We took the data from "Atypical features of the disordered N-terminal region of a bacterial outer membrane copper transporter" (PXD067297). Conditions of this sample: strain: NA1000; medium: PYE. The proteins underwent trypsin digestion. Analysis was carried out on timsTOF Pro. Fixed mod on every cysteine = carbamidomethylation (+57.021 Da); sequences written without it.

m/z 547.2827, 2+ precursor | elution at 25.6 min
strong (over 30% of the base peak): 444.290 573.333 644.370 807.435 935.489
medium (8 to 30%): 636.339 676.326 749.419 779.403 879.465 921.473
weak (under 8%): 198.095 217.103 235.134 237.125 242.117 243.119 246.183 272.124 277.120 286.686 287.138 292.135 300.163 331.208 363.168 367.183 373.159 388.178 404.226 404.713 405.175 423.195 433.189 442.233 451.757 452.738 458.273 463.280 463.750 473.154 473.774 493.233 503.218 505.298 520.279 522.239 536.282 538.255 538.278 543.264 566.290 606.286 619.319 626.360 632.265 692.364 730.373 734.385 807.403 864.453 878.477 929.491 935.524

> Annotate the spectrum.
  331.208 y3+
  444.290 y4+
  573.333 y5+
  644.370 y6+
  807.435 y7+
  404.226 y7++
  878.477 y8+
  935.489 y9+
  287.138 b4+
  503.218 b6-H2O+
  632.265 b7-H2O+
  538.278 prec-H2O++
  363.168 internal-AGAY

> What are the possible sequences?
SAGAYAQ[Deamidated]LVGR (prob. 0.99)

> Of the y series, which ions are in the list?
y3, y4, y5, y6, y7, y8 and y9.

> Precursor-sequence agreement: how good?
The mass error is -5.0 ppm, as the calculated m/z is 547.2855.

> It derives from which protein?
Large ribosomal subunit protein uL2 (rplB, B8H4D7), residues 157 to 167.

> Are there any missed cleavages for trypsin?
No, none.